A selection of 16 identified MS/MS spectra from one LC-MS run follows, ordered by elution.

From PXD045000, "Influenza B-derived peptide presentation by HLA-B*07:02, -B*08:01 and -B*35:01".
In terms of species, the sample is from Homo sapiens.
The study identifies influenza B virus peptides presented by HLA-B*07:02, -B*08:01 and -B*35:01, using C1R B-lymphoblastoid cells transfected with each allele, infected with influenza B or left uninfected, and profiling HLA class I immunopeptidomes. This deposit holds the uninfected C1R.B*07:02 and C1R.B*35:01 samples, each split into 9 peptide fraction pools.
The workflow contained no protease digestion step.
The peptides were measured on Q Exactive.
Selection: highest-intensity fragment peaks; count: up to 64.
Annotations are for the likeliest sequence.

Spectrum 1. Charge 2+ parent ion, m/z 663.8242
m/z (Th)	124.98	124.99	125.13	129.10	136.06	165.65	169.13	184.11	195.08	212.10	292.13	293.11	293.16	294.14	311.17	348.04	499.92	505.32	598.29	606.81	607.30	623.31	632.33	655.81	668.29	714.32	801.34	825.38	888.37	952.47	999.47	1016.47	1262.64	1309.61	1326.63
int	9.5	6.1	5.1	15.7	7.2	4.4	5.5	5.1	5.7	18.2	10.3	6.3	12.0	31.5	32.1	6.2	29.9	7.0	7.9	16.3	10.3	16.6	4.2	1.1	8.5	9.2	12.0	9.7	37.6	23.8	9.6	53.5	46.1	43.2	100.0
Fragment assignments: y5 at 714.32, y6 +S at 801.34, y7 +S at 888.37, y8 +K at 1016.47, y10^2 +PV at 606.81, b2 +NP at 212.10, b3 +V at 311.17, y2-18 at 292.13, y2-17 at 293.11, y8-64 at 952.47, y10-17^2 at 598.29, b2-17 at 195.08, b3-18 at 293.16, b3-17 at 294.14, a2 at 184.11, precursor at 1326.63
Top hit: NPVKSSKEM[+15.9949]QY - almost certain, 99%
Mods: oxidation on M9 | Matched intensity: 61%

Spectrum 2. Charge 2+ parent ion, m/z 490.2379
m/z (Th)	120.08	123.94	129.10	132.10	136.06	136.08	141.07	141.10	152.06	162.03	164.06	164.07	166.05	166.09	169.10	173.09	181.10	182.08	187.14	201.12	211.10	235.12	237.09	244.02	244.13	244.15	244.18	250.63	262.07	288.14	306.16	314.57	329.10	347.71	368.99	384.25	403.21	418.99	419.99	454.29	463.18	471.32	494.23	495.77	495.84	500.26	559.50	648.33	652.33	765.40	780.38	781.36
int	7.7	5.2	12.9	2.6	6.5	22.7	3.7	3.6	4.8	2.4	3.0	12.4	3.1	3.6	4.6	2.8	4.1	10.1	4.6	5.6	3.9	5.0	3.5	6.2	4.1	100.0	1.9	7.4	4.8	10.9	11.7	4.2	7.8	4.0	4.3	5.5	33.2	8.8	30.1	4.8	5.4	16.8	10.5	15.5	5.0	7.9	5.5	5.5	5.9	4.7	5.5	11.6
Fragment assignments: y1 +Y at 182.08, b2 +HP at 235.12, b3 +A at 306.16, b4 +P at 403.21, b5 +P at 500.26, b5^2 at 250.63, y1-18 at 164.07, y4-17 at 463.18, b3-18 at 288.14, b8-18 at 780.38, b8-17 at 781.36, Y immonium at 136.08
Top hit: HPAPPPSNY - almost certain, 99%
Mods: none | Matched intensity: 29%

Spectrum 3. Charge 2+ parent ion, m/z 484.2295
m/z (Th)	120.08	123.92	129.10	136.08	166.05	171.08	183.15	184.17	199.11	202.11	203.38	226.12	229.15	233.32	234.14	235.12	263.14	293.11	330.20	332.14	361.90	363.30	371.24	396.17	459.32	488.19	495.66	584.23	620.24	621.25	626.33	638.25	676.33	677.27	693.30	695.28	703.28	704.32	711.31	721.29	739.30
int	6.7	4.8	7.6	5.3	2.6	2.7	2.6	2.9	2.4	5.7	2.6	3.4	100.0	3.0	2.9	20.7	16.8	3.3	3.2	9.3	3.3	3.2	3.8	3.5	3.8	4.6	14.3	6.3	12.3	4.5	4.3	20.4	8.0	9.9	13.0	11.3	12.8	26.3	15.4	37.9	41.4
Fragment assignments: y2 +PL at 229.15, b2 +HP at 235.12, b6 at 638.25, b7 +T at 739.30, b3-18 at 332.14, b6-18 at 620.24, b7-18 at 721.29, a7 at 711.31, int. TP at 199.11
Top hit: HPDSSNTPL - highly likely, 90%
Mods: none | Matched intensity: 55%

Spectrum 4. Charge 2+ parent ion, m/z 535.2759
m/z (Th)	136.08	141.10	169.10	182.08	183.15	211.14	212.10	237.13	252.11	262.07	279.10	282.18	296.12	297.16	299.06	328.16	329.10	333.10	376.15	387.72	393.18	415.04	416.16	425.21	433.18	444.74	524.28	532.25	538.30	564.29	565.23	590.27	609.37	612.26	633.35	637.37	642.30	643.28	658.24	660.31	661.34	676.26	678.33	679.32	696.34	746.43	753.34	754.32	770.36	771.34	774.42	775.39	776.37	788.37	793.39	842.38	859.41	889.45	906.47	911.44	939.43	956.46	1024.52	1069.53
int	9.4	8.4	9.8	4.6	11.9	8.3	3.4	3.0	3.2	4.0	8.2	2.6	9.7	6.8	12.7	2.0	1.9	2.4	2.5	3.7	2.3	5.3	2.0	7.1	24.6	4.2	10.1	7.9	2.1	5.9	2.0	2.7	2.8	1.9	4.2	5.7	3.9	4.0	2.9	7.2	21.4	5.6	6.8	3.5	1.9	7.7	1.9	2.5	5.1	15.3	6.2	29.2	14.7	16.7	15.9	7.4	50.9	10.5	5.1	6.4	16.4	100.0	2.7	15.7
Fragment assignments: y1 +Y at 182.08, y2 +N at 296.12, y3 +H at 433.18, y4 +V at 532.25, y5 +Q at 660.31, y6 +Q at 788.37, y7 +A at 859.41, y8 +P at 956.46, b2 +LP at 211.14, b3 +A at 282.18, b5 +QQ at 538.30, b6 +V at 637.37, b7 +H at 774.42, b7^2 at 387.72, b8^2 +N at 444.74, y2-17 at 279.10, y3-17 at 416.16, y5-17 at 643.28, y6-17 at 771.34, y7-17 at 842.38, y8-17 at 939.43, a2 at 183.15, a6 at 609.37, a7 at 746.43, int. PA-28 at 141.10, int. PA at 169.10, int. VH at 237.13, int. HN at 252.11, int. PAQ at 297.16, int. AQQ at 328.16, int. PAQQ at 425.21, int. PAQQV at 524.28, int. PAQQVH at 661.34, Y immonium at 136.08
Top hit: LPAQQVHNY - almost certain, 99%
Mods: none | Matched intensity: 69%

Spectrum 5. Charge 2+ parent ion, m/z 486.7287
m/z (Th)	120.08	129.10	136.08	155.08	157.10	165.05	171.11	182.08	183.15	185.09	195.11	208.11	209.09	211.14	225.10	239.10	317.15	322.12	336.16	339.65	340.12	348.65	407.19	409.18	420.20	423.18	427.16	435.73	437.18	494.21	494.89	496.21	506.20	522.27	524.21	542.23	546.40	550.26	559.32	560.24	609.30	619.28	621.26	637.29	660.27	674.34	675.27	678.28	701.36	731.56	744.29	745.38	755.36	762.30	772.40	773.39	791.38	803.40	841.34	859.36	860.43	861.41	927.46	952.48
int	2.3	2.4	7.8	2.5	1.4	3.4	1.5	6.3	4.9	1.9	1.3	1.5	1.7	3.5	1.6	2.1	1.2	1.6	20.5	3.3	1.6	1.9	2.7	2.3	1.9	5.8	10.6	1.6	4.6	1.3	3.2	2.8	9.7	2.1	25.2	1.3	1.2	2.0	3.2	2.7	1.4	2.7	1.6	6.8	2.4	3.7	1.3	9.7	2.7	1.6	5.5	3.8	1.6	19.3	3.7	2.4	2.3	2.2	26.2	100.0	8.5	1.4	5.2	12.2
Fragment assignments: y1 +Y at 182.08, y2 +G at 239.10, y3 +P at 336.16, y4 +S at 423.18, y5 +H at 560.24, y6 +D at 675.27, y7 +S at 762.30, y8 +P at 859.36, b2 +LP at 211.14, b5 +SDH at 550.26, b6 +S at 637.29, b8 +PG at 791.38, y5-18 at 542.23, y7-18 at 744.29, y8-18 at 841.34, b6-18 at 619.28, a2 at 183.15, a5 at 522.27, int. PG at 155.08, int. PS-28 at 157.10, int. PS at 185.09, int. HS at 225.10, int. SDH-18 at 322.12, int. SDH at 340.12, int. SDHS at 427.16, int. PSDHS at 524.21, int. PSDHSP at 621.26, Y immonium at 136.08
Top hit: LPSDHSPGY - almost certain, 99%
Mods: none | Matched intensity: 70%

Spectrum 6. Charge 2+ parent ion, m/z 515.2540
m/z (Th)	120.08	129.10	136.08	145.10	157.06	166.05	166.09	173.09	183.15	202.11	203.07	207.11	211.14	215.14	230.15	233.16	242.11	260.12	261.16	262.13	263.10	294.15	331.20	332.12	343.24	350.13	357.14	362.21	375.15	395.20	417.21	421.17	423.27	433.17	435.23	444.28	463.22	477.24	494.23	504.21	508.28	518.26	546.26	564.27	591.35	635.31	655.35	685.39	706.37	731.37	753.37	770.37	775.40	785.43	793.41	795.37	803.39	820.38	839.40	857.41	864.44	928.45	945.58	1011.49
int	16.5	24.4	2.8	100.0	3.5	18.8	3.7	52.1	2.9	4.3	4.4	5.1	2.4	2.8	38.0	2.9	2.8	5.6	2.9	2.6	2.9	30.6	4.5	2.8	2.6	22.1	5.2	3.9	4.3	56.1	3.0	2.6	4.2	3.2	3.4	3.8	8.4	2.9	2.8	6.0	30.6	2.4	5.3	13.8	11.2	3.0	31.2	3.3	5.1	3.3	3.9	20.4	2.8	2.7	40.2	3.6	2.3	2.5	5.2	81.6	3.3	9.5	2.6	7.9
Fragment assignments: y1 +M[+15.9949] at 166.05, y2 +K at 294.15, y3 +T at 395.20, y4 +I at 508.28, y5 +F at 655.35, y6 +D at 770.37, y7 +S at 857.41, y8 +A at 928.45, b2 +TA at 173.09, b3 +S at 260.12, b4 +D at 375.15, b6 +FI at 635.31, b8 +TK at 864.44, y2-64 at 230.15, y3-64 at 331.20, y4-64 at 444.28, y5-64 at 591.35, y6-64 at 706.37, y7-64 at 793.41, y7-18 at 839.40, b3-18 at 242.11, b4-18 at 357.14, b5-18 at 504.21, a2 at 145.10, int. SD at 203.07, int. IT at 215.14, int. FI-28 at 233.16, int. FI at 261.16, int. DF at 263.10, int. SDF-18 at 332.12, int. ITK at 343.24, int. SDF at 350.13, int. FIT at 362.21, int. ASDF at 421.17, int. SDFI at 463.22, int. DFIT at 477.24
Top hit: TASDFITKM[+15.9949] - almost certain, 99%
Mods: oxidation on M9 | Matched intensity: 82%

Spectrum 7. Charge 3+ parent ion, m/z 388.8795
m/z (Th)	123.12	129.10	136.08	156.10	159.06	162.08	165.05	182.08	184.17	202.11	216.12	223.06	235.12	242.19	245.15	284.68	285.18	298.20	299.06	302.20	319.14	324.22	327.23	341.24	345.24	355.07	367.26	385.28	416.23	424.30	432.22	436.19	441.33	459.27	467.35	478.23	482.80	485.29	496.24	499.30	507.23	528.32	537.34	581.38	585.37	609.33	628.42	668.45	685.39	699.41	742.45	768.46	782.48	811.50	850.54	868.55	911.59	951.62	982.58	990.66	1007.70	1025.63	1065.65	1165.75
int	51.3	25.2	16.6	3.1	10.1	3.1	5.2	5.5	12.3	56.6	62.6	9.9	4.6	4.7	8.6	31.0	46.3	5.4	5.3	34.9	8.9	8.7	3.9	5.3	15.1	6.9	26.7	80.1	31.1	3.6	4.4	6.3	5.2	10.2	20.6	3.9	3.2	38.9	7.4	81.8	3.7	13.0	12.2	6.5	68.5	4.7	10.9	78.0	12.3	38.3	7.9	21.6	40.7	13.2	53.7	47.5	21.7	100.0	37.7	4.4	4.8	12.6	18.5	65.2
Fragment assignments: y1 +Y at 182.08, y2 +H at 319.14, y3 +L at 432.22, b2 +HP at 235.12, b4 +NS at 436.19, b5 +A at 507.23, Y immonium at 136.08
Top hit: HPNSAIILHY - highly likely, 90%
Mods: none | Matched intensity: 3%

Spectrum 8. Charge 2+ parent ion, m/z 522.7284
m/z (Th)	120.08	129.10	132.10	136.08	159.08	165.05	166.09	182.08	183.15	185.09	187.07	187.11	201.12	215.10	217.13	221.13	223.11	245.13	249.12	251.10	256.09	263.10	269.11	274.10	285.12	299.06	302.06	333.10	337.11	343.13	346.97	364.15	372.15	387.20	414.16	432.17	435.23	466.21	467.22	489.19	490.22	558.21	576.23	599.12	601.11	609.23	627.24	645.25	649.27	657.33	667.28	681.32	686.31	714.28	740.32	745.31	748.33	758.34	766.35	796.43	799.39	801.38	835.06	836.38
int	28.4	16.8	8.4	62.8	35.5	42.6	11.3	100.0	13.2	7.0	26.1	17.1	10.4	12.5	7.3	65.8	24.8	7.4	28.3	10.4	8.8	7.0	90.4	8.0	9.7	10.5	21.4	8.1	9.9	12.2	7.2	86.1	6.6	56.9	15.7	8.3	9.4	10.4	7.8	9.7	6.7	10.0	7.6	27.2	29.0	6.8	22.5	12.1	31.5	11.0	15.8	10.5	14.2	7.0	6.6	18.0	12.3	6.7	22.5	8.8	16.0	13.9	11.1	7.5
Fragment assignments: y1 +Y at 182.08, y2 +S at 269.11, b2 +DA at 187.07, b3 +S at 274.10, b5 +SA at 432.17, b6 +G at 489.19, b7 +S at 576.23, y2-18 at 251.10, b3-18 at 256.09, b4-18 at 343.13, b5-18 at 414.16, b7-18 at 558.21, b8-18 at 645.25, b9-18 at 758.34, a2 at 159.08, Y immonium at 136.08
Top hit: DASSAGSSISY - almost certain, 99%
Mods: none | Matched intensity: 33%

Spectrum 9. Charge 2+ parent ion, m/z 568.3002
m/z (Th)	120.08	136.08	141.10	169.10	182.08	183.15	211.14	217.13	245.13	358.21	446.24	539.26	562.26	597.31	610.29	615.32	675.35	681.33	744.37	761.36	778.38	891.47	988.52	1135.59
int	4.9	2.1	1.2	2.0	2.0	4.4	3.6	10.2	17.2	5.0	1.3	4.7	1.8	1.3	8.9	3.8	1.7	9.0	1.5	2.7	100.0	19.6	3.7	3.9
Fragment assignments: y1 +Y at 182.08, y5 at 539.26, y6 +A at 610.29, y7 +A at 681.33, y8 +P at 778.38, y9 +L at 891.47, y9^2 at 446.24, y10 +P at 988.52, b2 +FP at 245.13, b3 +L at 358.21, y8-17 at 761.36, a2 at 217.13, precursor at 1135.59, int. PA-28 at 141.10, int. PA at 169.10, int. PL-28 at 183.15, int. PL at 211.14, Y immonium at 136.08
Top hit: FPLPAAGGSRY - almost certain, 99%
Mods: none | Matched intensity: 93%

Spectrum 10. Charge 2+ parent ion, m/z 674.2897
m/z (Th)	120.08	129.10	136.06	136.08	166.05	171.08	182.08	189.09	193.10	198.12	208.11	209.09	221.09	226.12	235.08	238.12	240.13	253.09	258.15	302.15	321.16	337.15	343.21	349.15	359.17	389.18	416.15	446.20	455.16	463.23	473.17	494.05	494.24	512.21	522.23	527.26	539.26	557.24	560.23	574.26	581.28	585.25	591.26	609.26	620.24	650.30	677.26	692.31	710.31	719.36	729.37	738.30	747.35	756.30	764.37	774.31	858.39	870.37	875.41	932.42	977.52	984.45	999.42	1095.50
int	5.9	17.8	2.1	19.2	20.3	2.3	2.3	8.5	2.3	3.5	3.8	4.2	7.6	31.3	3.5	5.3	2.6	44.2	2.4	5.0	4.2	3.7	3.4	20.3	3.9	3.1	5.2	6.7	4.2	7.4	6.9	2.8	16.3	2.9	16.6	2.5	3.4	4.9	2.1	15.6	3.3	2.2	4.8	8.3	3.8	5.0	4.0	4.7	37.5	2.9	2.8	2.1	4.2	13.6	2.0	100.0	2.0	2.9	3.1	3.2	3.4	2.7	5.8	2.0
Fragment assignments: y1 +M[+15.9949] at 166.05, y2 +S at 253.09, y3 +Y at 416.15, y4 +G at 473.17, y5 +F at 620.24, y6 +G at 677.26, y7 +P at 774.31, y9 +PQ at 999.42, b2 +YG at 221.09, b3 +Q at 349.15, b4 +P at 446.20, b5 +Q at 574.26, b8 +PGF at 875.41, b9 +G at 932.42, b10 +Y at 1095.50, y2-64 at 189.09, y2-18 at 235.08, y4-18 at 455.16, y7-64 at 710.31, y7-18 at 756.30, b5-17 at 557.24, a2 at 193.10, a3 at 321.16, int. QP-28 at 198.12, int. QP at 226.12, int. PGF at 302.15, int. PGFG at 359.17, int. PGFGY at 522.23, int. PQPGF at 527.26, F immonium at 120.08, Y immonium at 136.08
Top hit: YGQPQPGFGYSM[+15.9949] - almost certain, 99%
Mods: oxidation on M12 | Matched intensity: 75%

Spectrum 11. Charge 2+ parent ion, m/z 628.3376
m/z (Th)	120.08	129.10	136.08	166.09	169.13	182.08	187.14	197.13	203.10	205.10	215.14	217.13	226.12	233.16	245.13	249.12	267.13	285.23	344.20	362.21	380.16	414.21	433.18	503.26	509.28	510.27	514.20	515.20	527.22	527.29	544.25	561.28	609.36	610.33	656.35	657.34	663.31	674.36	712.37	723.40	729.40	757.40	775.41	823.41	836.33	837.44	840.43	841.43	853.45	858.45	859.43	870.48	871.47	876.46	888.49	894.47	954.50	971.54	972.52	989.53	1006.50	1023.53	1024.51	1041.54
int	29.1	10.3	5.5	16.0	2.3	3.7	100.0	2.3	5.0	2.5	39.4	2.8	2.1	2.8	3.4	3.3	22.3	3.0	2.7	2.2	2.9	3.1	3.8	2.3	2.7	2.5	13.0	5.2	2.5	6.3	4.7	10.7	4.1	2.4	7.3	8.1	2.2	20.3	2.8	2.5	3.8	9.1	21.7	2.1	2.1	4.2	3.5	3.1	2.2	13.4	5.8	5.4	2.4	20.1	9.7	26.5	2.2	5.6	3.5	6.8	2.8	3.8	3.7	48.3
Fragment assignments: y1 +F at 166.09, y2 +T at 267.13, y5 +KLT at 609.36, y6 +N at 723.40, y7 +N at 837.44, y8 +G at 894.47, y9 +F at 1041.54, b2 +TL at 215.14, b3 +F at 362.21, b7 at 775.41, b8 +L at 888.49, b9 +T at 989.53, y2-18 at 249.12, y8-18 at 876.46, y9-18 at 1023.53, y9-17 at 1024.51, b2-18 at 197.13, b3-18 at 344.20, b7-18 at 757.40, b8-18 at 870.48, b8-17 at 871.47, b9-18 at 971.54, b9-17 at 972.52, a2 at 187.14, int. TT at 203.10, int. FG at 205.10, int. GNNK at 414.21, int. FGNN at 433.18
Top hit: TLFGNNKLTTF - almost certain, 99%
Mods: none | Matched intensity: 65%

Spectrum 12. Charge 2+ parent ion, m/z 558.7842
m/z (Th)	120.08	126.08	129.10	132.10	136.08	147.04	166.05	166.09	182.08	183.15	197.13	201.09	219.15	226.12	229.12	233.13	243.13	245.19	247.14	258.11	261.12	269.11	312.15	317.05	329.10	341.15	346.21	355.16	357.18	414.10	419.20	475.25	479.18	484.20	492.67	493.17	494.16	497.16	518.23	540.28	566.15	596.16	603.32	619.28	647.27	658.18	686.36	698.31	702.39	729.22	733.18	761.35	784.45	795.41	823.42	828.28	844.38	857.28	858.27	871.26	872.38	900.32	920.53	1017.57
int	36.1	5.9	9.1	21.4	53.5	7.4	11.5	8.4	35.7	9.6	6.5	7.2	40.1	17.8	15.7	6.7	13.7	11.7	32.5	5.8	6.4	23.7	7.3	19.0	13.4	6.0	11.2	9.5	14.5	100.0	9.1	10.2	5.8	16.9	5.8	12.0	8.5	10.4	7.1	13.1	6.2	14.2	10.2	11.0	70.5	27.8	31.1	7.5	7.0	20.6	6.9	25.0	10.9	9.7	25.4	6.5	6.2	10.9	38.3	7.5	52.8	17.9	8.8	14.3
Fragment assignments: y1 +L at 132.10, y2 +L at 245.19, b2 +YP at 261.12, b4 +EQ at 518.23, b5 +E at 647.27, b7 +PQ at 872.38, a2 at 233.13, a5 at 619.28, a7 at 844.38, int. PEQ at 355.16, int. PEQE at 484.20, Y immonium at 136.08
Top hit: YPEQEPQLL - almost certain, 99%
Mods: none | Matched intensity: 25%

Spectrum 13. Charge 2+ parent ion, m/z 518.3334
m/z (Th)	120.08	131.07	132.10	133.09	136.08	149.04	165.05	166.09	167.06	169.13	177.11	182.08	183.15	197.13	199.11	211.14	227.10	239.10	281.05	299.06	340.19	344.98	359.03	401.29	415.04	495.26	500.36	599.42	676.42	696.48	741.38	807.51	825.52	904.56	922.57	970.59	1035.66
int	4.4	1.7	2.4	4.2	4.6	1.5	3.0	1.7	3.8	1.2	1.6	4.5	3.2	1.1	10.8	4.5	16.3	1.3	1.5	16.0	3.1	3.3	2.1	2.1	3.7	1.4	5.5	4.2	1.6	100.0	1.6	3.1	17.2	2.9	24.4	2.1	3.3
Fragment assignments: y1 +L at 132.10, y3 +RI at 401.29, y4 +V at 500.36, y5 +V at 599.42, y6 +P at 696.48, y7 +E at 825.52, y8 +P at 922.57, b2 +IP at 211.14, b3 +E at 340.19, b8 at 904.56, y7-18 at 807.51, a2 at 183.15, precursor at 1035.66, int. PV-28 at 169.13, int. PV at 197.13, int. PE-28 at 199.11, int. PE at 227.10
Top hit: IPEPVVRIL - almost certain, 99%
Mods: none | Matched intensity: 76%

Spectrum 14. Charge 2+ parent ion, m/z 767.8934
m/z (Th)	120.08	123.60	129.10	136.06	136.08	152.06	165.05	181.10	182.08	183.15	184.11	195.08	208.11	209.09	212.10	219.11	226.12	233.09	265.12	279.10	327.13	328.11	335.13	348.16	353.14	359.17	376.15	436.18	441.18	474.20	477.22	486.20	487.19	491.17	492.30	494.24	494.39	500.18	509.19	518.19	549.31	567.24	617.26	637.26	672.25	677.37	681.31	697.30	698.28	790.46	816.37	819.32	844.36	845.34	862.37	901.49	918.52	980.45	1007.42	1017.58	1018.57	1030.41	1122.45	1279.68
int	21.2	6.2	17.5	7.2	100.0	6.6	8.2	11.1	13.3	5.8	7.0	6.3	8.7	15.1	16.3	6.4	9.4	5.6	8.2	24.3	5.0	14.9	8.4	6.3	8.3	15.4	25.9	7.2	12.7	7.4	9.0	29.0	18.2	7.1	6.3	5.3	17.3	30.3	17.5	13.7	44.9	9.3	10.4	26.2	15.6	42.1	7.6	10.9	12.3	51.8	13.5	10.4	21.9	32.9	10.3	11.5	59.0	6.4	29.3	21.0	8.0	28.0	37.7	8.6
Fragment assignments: y4 at 492.30, y5 +G at 549.31, y6 +Q at 677.37, y7 +L at 790.46, y8 +Q at 918.52, y9 +V at 1017.58, b5 at 518.19, b6 +V at 617.26, y8-17 at 901.49, b4-18 at 353.14, b5-18 at 500.18, F immonium at 120.08
Top hit: [-17.0265]-QATSM[+15.9949]VQLQGGRFL - highly likely, 90%
Mods: cyclisation to pyroglutamate on the N-terminus and oxidation on M5 | Matched intensity: 29%

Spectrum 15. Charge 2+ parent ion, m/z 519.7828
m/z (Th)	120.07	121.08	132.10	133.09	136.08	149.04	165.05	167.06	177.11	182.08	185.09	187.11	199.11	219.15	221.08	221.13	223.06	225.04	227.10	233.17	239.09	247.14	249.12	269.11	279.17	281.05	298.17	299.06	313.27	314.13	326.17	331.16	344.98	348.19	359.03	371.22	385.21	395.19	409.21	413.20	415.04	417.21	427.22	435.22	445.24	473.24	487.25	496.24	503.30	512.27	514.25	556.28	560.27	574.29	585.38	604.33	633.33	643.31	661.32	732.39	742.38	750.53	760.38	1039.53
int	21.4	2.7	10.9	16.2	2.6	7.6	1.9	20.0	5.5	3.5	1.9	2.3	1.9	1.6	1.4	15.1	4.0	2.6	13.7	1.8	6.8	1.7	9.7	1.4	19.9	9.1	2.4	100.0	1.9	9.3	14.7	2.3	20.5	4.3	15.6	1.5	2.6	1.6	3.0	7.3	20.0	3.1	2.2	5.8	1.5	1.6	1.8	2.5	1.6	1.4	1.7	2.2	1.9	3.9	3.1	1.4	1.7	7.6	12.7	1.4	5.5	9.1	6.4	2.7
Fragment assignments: y1 +L at 132.10, y2 +F at 279.17, y5 +PEV at 604.33, b2 +TF at 249.12, b3 +V at 348.19, b4 +S at 435.22, b6 +PE at 661.32, b7 +V at 760.38, b4-18 at 417.21, b6-18 at 643.31, b7-18 at 742.38, a2 at 221.13, a6 at 633.33, int. SPE at 314.13, int. PEV at 326.17, int. VSPE at 413.20, int. PEVF at 473.24
Top hit: TFVSPEVFL - almost certain, 99%
Mods: none | Matched intensity: 29%

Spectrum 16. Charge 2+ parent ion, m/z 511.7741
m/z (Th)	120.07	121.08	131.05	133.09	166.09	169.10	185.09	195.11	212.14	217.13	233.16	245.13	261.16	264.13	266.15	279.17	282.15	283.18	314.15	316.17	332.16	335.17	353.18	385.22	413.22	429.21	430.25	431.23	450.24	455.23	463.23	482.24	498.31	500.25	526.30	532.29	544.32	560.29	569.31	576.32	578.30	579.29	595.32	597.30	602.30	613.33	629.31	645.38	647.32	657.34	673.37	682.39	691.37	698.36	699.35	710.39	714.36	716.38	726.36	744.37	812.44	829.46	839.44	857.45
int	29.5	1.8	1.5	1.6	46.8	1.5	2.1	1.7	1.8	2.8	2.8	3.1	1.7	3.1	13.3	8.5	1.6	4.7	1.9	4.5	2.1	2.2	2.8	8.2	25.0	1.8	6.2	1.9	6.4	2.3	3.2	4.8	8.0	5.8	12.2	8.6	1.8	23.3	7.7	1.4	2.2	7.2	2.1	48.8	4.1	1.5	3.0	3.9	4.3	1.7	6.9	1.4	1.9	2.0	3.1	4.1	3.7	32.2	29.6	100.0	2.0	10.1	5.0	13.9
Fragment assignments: y1 +F at 166.09, y2 +I at 279.17, y6 at 691.37, b2 +FP at 245.13, b3 +S at 332.16, b6 +PPA at 597.30, b7 +F at 744.37, b8 +I at 857.45, y2-18 at 261.16, b3-18 at 314.15, b6-18 at 579.29, b7-18 at 726.36, b8-18 at 839.44, a2 at 217.13, a6 at 569.31, a7 at 716.38, a8 at 829.46, int. PA at 169.10, int. PS at 185.09, int. PP at 195.11, int. PSP-18 at 264.13, int. PPA at 266.15, int. PSP at 282.15, int. PAF at 316.17, int. SPPA at 353.18, int. PPAF at 413.22, int. PSPPA at 450.24, int. PPAFI at 526.30
Top hit: FPSPPAFIF - almost certain, 99%
Mods: none | Matched intensity: 70%